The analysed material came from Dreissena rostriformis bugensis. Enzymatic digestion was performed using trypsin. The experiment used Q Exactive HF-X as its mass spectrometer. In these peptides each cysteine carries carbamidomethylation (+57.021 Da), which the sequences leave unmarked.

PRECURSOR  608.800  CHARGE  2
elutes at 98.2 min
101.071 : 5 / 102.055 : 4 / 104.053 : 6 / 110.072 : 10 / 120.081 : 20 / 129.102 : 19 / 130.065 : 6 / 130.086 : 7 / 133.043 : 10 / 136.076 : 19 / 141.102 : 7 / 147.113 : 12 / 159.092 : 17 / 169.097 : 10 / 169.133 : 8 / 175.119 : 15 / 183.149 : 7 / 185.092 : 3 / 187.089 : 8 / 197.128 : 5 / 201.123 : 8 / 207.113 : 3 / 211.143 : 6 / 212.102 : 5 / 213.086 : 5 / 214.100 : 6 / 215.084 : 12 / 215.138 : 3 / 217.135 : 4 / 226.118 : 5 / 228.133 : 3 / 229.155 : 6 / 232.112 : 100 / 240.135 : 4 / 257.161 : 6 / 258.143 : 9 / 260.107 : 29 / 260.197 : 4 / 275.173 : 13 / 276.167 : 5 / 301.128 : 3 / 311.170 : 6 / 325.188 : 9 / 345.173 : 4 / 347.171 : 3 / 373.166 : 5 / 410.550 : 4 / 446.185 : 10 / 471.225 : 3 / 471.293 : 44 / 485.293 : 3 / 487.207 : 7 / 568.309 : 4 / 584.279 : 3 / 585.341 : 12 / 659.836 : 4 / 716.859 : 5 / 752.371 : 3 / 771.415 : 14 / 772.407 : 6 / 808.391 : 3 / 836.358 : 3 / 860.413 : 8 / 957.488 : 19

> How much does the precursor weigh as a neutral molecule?
The neutral mass is 1215.585 Da, from (m/z − 1.00728) × 2.

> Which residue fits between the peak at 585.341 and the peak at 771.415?
With a residue mass of 186.079, tryptophan (W) matches the gap of 186.074.

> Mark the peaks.
232.112 = a2, 471.293 = y4, 260.107 = b2, 129.102 = y1-H2O, 957.488 = y7, 159.092 = W immonium, 771.415 = y6, 275.173 = y2, 585.341 = y5, 147.113 = y1, 446.185 = b3, 133.043 = a1, 325.188 = int PVQ, 258.143 = y2-NH3, 169.133 = int PV-CO, 130.086 = y1-NH3, 487.207 = int WWN, 311.170 = int NPV, 257.161 = y2-H2O, 197.128 = int PV, 101.071 = Q immonium, 373.166 = int WW, 212.102 = int NP, 568.309 = y5-NH3, 345.173 = int WW-CO, 301.128 = int WN, 228.133 = int VQ

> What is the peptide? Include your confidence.
1. CVWWNPVQK	99%

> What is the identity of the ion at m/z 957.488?
m/z 957.488 is labelled y7, which refers to the last 7 residues (WWNPVQK), charge 1+.

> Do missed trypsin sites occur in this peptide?
No site was missed.